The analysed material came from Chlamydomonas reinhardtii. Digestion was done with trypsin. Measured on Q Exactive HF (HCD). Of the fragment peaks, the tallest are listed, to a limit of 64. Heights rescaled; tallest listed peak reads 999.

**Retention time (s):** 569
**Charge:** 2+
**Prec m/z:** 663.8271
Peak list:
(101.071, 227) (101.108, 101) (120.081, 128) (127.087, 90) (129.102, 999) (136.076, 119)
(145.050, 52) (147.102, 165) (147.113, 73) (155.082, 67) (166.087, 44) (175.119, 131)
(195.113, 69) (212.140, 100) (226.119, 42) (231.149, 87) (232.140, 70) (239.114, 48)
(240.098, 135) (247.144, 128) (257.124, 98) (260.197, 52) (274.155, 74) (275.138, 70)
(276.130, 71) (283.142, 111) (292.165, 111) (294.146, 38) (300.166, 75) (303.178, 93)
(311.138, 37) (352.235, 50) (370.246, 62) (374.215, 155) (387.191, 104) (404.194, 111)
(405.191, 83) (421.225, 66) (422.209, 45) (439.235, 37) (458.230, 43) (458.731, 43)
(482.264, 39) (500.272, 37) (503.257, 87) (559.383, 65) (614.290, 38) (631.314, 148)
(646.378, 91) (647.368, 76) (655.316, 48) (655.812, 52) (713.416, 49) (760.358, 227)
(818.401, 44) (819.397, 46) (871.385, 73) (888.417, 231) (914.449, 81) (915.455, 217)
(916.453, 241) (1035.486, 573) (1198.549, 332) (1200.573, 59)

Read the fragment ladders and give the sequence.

A precursor at m/z 663.8271 with charge 2+ means a neutral mass of 1325.640 Da.

The y-ion series, read from the C-terminus, with a start of 19.018 (water plus a proton):
y1 175.119: +156.101 = R
y2 232.140: +57.021 = G
y3 303.178: +71.038 = A
y4 374.215: +71.037 = A
y5 503.257: +129.042 = E
y6 631.314: +128.057 = Q
y7 760.358: +129.044 = E
y8 888.417: +128.059 = Q
y9 1035.486: +147.069 = F
y10 1198.549: +163.063 = Y
Going from the last y ion to the whole peptide (MH+): 128.10 = K

Stepping through the b ions from the N-terminus, beginning from a proton (1.007):
b2 292.165: +291.158 = maybe K + Y; order not shown
b3 439.235: +147.070 = F

matched_peptide = KYFQEQEAAGR; calculated_mass = 1325.636 Da.

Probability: 0.99
Explained peaks: 175.12 y1 | 232.14 y2 | 303.18 y3 | 374.22 y4 | 503.26 y5 | 631.31 y6 | 760.36 y7 | 888.42 y8 | 1035.49 y9 | 1198.55 y10 | 292.17 b2 | 439.24 b3 | 614.29 y6-NH3 | 871.39 y8-NH3 | 274.16 b2-H2O | 275.14 b2-NH3 | 421.23 b3-H2O | 422.21 b3-NH3 | 101.11 a1 | 655.32 p-NH3++ | 283.14 internal YF-CO | 311.14 internal YF | 101.07 imm Q | 120.08 imm F | 136.08 imm Y | 655.81 p-NH3++ 13C